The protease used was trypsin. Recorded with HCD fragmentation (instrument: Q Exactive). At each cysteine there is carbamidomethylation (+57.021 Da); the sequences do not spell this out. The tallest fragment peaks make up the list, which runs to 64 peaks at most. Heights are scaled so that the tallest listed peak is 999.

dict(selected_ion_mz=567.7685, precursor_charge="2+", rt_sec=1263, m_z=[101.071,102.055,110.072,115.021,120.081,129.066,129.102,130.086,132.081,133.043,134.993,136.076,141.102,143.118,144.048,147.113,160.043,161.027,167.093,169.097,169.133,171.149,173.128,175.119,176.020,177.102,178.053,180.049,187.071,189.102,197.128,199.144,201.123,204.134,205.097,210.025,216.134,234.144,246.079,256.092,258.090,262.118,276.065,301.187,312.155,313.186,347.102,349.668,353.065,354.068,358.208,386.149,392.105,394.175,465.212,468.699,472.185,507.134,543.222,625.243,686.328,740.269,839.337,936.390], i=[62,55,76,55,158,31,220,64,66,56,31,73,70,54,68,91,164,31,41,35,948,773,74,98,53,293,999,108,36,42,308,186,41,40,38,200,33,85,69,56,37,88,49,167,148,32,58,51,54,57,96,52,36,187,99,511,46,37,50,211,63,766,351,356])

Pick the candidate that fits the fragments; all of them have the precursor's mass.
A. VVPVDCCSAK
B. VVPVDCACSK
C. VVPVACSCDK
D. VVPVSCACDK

VVPVDCACSK, listed as B. Tally of matched b and y ions: 8 for A, 10 for B, 6 for C and 6 for D.

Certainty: 0.99
Identified fragments: 147.113 -> y(1) | 234.144 -> y(2) | 394.175 -> y(3) | 465.212 -> y(4) | 625.243 -> y(5) | 740.269 -> y(6) | 839.337 -> y(7) | 936.390 -> y(8) | 468.699 -> y(8)²⁺ | 199.144 -> b(2) | 129.102 -> y(1)-H2O | 130.086 -> y(1)-NH3 | 216.134 -> y(2)-H2O | 171.149 -> a(2) | 312.155 -> int(PVD) | 347.102 -> int(DCA) | 392.105 -> int(CAC) | 472.185 -> int(PVDC) | 507.134 -> int(DCAC) | 543.222 -> int(PVDCA) | 133.043 -> immonium C(cam)